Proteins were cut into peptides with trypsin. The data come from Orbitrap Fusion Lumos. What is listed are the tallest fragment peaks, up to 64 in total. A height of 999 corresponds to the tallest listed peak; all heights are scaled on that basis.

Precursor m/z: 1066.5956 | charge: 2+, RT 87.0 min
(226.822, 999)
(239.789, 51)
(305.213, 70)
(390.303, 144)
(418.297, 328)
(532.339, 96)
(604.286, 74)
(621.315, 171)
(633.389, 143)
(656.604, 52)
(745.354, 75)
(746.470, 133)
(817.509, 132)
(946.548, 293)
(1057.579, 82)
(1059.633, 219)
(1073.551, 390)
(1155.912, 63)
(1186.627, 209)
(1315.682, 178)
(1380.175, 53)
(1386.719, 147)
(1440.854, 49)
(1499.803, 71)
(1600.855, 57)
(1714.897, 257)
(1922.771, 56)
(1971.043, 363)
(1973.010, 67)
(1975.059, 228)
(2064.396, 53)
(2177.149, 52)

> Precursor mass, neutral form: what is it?
Result 2131.177 Da; calc: (m/z − 1.00728) × 2.

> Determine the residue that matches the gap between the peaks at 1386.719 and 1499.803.
That is a gap of 113.084, so it matches leucine or isoleucine (L/I) (residue mass 113.084).

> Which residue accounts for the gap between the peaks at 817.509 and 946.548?
Observed 129.039, residue mass 129.043, matched to glutamate (E).

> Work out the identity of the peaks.
621.315 (y4) | 1073.551 (y9) | 1186.627 (y10 +L) | 1315.682 (y11 +E) | 1386.719 (y12 +A) | 1499.803 (y13 +L) | 1600.855 (y14 +T) | 1714.897 (y15 +N) | 418.297 (b1 +(tmtpro)-I) | 532.339 (b2 +N) | 633.389 (b3 +T) | 746.470 (b4 +L) | 817.509 (b5 +A) | 946.548 (b6 +E) | 1059.633 (b7 +L) | 1440.854 (b11) | 604.286 (y4-NH3) | 390.303 (a1) | 1057.579 (prec-H2O++) | 305.213 (whole tag)

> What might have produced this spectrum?
(tmtpro)-INTLAELPANVAPWYR (0.99)

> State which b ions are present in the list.
b1, b2, b3, b4, b5, b6, b7 and b11.

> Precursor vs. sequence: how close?
Expected m/z 1066.5948; deviation +0.7 ppm.